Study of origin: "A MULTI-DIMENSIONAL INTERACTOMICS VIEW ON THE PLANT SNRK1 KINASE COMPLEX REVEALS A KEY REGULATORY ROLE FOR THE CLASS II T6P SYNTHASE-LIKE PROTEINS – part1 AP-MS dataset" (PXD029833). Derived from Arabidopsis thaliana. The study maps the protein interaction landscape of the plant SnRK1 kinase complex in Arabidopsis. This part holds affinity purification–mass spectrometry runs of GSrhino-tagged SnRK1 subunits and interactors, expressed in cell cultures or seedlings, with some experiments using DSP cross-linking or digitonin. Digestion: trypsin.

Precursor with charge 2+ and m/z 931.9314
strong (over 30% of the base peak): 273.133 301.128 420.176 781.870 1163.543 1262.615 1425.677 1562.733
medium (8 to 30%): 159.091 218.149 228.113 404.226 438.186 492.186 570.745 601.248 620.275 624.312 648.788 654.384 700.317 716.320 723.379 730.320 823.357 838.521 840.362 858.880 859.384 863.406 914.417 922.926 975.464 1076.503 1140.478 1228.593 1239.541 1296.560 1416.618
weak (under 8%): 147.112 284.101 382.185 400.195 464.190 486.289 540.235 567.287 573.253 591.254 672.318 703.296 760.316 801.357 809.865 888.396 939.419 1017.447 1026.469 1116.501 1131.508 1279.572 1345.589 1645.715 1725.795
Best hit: HYHYVSTHDVGYWAK
Match confidence: 99%
Order not shown by the fragments: H8-D9
Marked peaks:
147.11,y1
159.09,immonium W
218.15,y2
273.13,a2
301.13,b2
400.20,internal HYV
404.23,y3
420.18,b3-H2O
438.19,b3
464.19,internal YHY
567.29,y4
570.75,b9^2+
573.25,a4
601.25,b4
620.28,b10^2+
624.31,y5
648.79,b11^2+
672.32,a5
700.32,b5
723.38,y6
730.32,b12^2+
781.87,y13^2+
823.36,b13^2+
858.88,b14^2+
859.38,b14^2+ isotope
863.41,y14^2+
888.40,b7
922.93,precursor-H2O^2+
975.46,y8
1076.50,y9
1140.48,b9
1163.54,y10
1239.54,b10
1262.62,y11
1296.56,b11
1425.68,y12
1562.73,y13
1645.72,b13
1725.80,y14